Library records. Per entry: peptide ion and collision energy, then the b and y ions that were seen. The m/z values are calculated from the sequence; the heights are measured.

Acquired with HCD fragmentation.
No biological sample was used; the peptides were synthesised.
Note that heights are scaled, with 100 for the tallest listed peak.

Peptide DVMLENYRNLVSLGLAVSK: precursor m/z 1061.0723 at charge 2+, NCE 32
BEGIN PEAKS
147.11:24 y1
215.10:25 b2
234.14:100 y2
333.21:52 y3
346.14:33 b3
404.25:51 y4
459.23:10 b4
517.33:11 y5
568.26:6 b9^2+
574.36:42 y6
588.27:7 b5
624.81:25 b10^2+
674.34:20 b11^2+
687.44:14 y7
702.31:1 b6
717.86:16 b12^2+
767.44:7 y14^2+
774.47:38 y8
802.91:35 b14^2+
831.96:4 y15^2+
859.45:4 b15^2+
865.38:3 b7
873.54:9 y9
888.50:5 y16^2+
894.97:5 b16^2+
954.02:8 y17^2+
1003.56:12 y18^2+
1021.48:7 b8
1100.67:3 y11
1135.52:8 b9
1248.60:13 b10
1256.77:4 y12
1347.67:38 b11
1419.83:1 y13
1434.70:10 b12
1533.87:4 y14
1547.79:11 b13
1604.81:9 b14
1662.92:2 y15
1717.89:6 b15
1788.93:6 b16
1888.00:2 b17
END PEAKS

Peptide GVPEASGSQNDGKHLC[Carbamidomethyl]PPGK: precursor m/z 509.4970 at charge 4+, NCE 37
BEGIN PEAKS
147.11:19 y1
157.10:9 b2
204.13:7 y2
270.14:15 y7^3+
301.19:33 y3
398.24:100 y4
404.71:14 y7^2+
497.27:10 y9^2+
527.92:3 y15^3+
551.60:2 y16^3+
554.78:14 y10^2+
558.27:23 y5
611.80:15 y11^2+
626.96:2 y18^3+
671.35:13 y6
675.83:4 y12^2+
719.35:5 y13^2+
747.86:7 y14^2+
791.38:8 y15^2+
808.41:17 y7
826.89:3 y16^2+
891.42:5 y17^2+
993.53:4 y9
END PEAKS

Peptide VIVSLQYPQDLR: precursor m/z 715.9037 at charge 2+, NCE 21
BEGIN PEAKS
175.12:6 y1
213.16:60 b2
288.20:13 y2
312.23:28 b3
399.26:18 b4
403.23:4 y3
460.24:3 y7^2+
512.34:19 b5
516.78:6 y8^2+
531.29:2 y4
560.29:8 y9^2+
609.83:67 y10^2+
628.34:100 y5
640.40:35 b6
666.37:5 y11^2+
791.40:89 y6
803.47:38 b7
919.46:81 y7
1032.55:21 y8
1119.58:59 y9
1143.60:2 b10
1218.65:40 y10
1256.69:2 b11
END PEAKS

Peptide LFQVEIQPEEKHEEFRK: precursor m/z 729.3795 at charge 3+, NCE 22
BEGIN PEAKS
261.16:34 b2
389.22:48 b3
423.22:2 y6^2+
450.28:2 y3
487.26:3 y7^2+
488.29:14 b4
551.79:3 y8^2+
579.32:3 y4
617.33:12 b5
664.83:38 y10^2+
708.37:3 y5
739.89:1 b12^2+
785.40:41 y12^2+
804.41:1 b13^2+
845.43:3 y6
849.93:79 y13^2+
858.47:4 b7
868.93:2 b14^2+
899.46:100 y14^2+
963.49:76 y15^2+
1020.51:1 b16^2+
1037.02:8 y16^2+
1328.66:2 y10
END PEAKS

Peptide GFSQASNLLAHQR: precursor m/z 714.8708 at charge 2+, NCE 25
BEGIN PEAKS
175.12:15 y1
205.10:16 b2
292.13:8 b3
303.18:29 y2
420.19:6 b4
440.24:42 y3
491.22:12 b5
505.28:8 y9^2+
511.27:63 y4
569.31:26 y10^2+
578.26:5 b6
612.83:100 y11^2+
624.36:41 y5
686.36:12 y12^2+
737.44:22 y6
805.38:10 b8
851.48:32 y7
918.47:10 b9
938.52:78 y8
989.51:9 b10
1009.55:58 y9
1126.56:19 b11
1137.61:12 y10
1224.64:11 y11
1254.62:6 b12
END PEAKS

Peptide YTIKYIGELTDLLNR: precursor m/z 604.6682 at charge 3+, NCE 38
BEGIN PEAKS
175.12:26 y1
265.12:20 b2
289.16:23 y2
378.20:2 b3
402.25:59 y3
506.30:10 b4
515.33:100 y4
630.36:84 y5
669.36:14 b5
717.90:1 y12^2+
731.40:79 y6
782.44:7 b6
839.47:6 b7
844.49:14 y7
968.51:15 b8
973.53:2 y8
1030.55:10 y9
1081.59:2 b9
1143.64:5 y10
1306.70:5 y11
END PEAKS

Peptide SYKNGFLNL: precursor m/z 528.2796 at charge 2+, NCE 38
BEGIN PEAKS
132.10:100 y1
246.14:66 y2
251.10:24 b2
379.20:11 b3
493.24:27 b4
550.26:26 b5
697.33:73 b6
805.46:27 y7
810.41:22 b7
END PEAKS

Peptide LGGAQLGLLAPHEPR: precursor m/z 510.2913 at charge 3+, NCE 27
BEGIN PEAKS
171.11:31 b2
175.12:4 y1
228.13:24 b3
272.17:36 y2
299.17:15 b4
318.17:29 y5^2+
353.69:18 y6^2+
401.21:4 y3
410.23:10 y7^2+
427.23:15 b5
466.77:4 y8^2+
495.28:61 y9^2+
538.27:3 y4
540.31:4 b6
551.82:39 y10^2+
597.34:7 b7
615.85:29 y11^2+
629.35:3 b13^2+
635.33:100 y5
651.37:18 y12^2+
679.88:36 y13^2+
706.36:47 y6
708.39:92 y14^2+
710.42:14 b8
819.45:26 y7
932.53:10 y8
989.55:25 y9
1102.64:11 y10
END PEAKS

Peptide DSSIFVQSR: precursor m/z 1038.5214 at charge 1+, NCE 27
BEGIN PEAKS
175.12:11 y1
262.15:6 y2
390.21:2 y3
403.18:7 b4
489.28:2 y4
550.25:11 b5
636.35:3 y5
649.32:6 b6
923.49:100 y8
END PEAKS

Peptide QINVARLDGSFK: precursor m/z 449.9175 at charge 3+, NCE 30
BEGIN PEAKS
147.11:46 y1
242.15:5 b2
294.18:18 y2
381.21:4 y3
411.73:11 y7^2+
438.23:41 y4
447.25:91 y8^2+
496.78:33 y9^2+
553.26:7 y5
553.80:100 y10^2+
601.32:13 b11^2+
610.34:13 y11^2+
666.35:17 y6
893.48:9 y8
992.55:1 y9
END PEAKS